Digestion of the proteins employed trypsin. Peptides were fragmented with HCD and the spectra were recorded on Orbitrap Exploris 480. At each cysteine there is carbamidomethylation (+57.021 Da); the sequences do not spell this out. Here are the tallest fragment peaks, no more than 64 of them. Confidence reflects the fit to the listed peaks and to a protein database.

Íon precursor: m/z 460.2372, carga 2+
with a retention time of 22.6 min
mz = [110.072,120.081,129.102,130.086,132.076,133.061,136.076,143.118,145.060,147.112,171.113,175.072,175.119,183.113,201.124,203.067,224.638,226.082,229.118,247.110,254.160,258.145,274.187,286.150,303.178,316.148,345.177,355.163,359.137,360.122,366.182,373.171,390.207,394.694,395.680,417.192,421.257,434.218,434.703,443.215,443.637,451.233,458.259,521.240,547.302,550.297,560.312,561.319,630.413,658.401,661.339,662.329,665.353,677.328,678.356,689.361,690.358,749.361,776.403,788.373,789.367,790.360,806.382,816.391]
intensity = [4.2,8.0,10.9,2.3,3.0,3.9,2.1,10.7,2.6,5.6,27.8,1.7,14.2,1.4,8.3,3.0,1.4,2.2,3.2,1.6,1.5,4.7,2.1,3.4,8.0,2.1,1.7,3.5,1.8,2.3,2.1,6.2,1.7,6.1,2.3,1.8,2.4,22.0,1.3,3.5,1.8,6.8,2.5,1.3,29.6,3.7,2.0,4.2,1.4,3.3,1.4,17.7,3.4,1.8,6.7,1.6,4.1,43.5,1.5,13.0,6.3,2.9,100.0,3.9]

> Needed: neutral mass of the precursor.
It is 918.460 Da, since (m/z − 1.00728) × 2 gives that value.

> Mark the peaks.
y7: 806.38
y6: 749.36
y4: 547.30
b2: 171.11
y3: 434.22
y5: 662.33
y1: 175.12
y7-H2O: 788.37
a2: 143.12
internal DL-CO: 201.12
y2: 303.18
precursor-H2O++: 451.23
b4: 373.17
b3: 258.15
b4-H2O: 355.16
y2-NH3: 286.15
internal DL: 229.12
internal SD: 203.07
internal GS: 145.06
y6-H2O++: 366.18
internal SDL: 316.15
y3-NH3: 417.19
internal SD-CO: 175.07
a4: 345.18

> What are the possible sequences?
LGSDLMQR, probability 99%